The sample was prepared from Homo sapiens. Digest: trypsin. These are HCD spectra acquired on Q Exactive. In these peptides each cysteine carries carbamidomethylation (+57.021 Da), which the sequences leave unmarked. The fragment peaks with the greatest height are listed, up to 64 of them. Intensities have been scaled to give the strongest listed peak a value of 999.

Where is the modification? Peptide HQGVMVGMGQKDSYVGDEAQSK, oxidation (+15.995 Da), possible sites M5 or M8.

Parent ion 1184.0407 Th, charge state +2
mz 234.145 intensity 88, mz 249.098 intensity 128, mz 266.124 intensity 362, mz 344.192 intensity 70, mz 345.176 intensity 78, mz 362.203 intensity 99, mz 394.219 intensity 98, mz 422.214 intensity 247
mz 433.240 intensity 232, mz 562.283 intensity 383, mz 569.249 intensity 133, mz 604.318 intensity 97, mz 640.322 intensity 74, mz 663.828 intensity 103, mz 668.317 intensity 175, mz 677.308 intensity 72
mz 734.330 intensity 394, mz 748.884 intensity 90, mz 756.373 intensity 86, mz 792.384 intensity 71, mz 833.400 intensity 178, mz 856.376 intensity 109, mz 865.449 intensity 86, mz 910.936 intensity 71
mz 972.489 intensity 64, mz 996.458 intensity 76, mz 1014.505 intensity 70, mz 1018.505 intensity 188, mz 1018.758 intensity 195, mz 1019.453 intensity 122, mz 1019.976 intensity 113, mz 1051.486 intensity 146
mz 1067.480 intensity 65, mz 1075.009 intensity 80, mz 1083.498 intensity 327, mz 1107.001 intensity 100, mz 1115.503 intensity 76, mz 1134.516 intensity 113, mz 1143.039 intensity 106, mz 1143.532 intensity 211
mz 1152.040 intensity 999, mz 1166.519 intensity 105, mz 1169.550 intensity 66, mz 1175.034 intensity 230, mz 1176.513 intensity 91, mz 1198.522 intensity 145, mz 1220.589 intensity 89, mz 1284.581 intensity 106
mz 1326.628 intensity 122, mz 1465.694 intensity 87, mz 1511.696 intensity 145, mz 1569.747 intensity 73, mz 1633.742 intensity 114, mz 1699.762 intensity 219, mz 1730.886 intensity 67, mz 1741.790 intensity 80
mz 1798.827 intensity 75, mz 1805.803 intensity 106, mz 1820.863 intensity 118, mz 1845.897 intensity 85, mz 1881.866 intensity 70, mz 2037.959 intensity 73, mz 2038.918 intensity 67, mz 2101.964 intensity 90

The site is M5, that is, HQGVM(+15.99)VGMGQKDSYVGDEAQSK. Ion(s) b5 at 569.249, b6 at 668.317 and y16 at 1699.762: match for M5, no match for M8.

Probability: 99%
Fragment annotation: {"234.15": "y2", "249.10": "b2-NH3", "266.12": "b2", "344.19": "y3-H2O", "345.18": "y3-NH3", "362.20": "y3", "394.22": "a4", "422.21": "b4", "433.24": "y4", "562.28": "y5", "569.25": "b5", "604.32": "b6-CH4SO", "640.32": "a6", "668.32": "b6", "677.31": "y6", "734.33": "y7", "792.38": "b8-CH4SO", "833.40": "y8", "856.38": "b8", "996.46": "y9", "1051.49": "y20++", "1067.48": "b20++", "1083.50": "y10", "1107.00": "y21-NH3++", "1115.50": "y21++", "1152.04": "p-CH4SO++", "1169.55": "b11", "1175.03": "p-H2O++", "1198.52": "y11", "1220.59": "b12-CH4SO", "1284.58": "b12", "1326.63": "y12", "1511.70": "y14", "1569.75": "b15-CH4SO", "1633.74": "b15", "1699.76": "y16", "1741.79": "b17-CH4SO", "1798.83": "y17", "1805.80": "b17", "1881.87": "y18-CH4SO", "2037.96": "y20-CH4SO", "2101.96": "y20"}